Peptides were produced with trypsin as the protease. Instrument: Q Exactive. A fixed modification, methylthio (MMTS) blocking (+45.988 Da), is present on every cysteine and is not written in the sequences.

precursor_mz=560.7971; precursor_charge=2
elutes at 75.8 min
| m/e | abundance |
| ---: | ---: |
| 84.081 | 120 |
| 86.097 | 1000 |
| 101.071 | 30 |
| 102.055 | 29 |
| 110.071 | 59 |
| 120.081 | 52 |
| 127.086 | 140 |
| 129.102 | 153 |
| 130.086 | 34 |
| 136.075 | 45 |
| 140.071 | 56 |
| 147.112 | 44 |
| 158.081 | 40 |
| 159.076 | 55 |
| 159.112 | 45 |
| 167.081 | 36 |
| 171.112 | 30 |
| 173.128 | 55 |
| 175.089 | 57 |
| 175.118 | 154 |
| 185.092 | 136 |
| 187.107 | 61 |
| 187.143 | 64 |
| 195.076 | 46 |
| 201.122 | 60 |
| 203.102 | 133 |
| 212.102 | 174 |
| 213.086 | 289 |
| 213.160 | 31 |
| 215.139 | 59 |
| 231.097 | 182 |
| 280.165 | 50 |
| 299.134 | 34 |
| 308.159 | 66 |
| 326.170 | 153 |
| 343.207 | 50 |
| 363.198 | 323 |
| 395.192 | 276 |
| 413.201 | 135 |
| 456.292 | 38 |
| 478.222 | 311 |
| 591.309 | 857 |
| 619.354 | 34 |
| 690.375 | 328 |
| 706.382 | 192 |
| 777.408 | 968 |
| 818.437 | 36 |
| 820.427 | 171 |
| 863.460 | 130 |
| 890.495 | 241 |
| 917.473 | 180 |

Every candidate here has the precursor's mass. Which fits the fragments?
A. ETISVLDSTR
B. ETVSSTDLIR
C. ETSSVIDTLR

The answer is A, ETISVLDSTR.

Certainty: 0.99
Labelled peaks:
- Imm-L/I, 86.097
- a1, 102.055
- internal SV-CO, 159.112
- internal IS-CO, 173.128
- y1, 175.118
- internal SV, 187.107
- internal TI-CO, 187.143
- internal IS, 201.122
- a2, 203.102
- b2-H2O, 213.086
- internal VL, 213.160
- internal TI, 215.139
- b2, 231.097
- b3-H2O, 326.170
- y3, 363.198
- b4-H2O, 413.201
- y4, 478.222
- y5, 591.309
- y6, 690.375
- y7, 777.408
- y8, 890.495
Further peaks fit a co-eluting peptide: AMPNSYLPAR, charge 2, m/z 560.28; its peaks: y3 343.207, y4 456.292, y5 619.354, y6 706.382, y7 820.427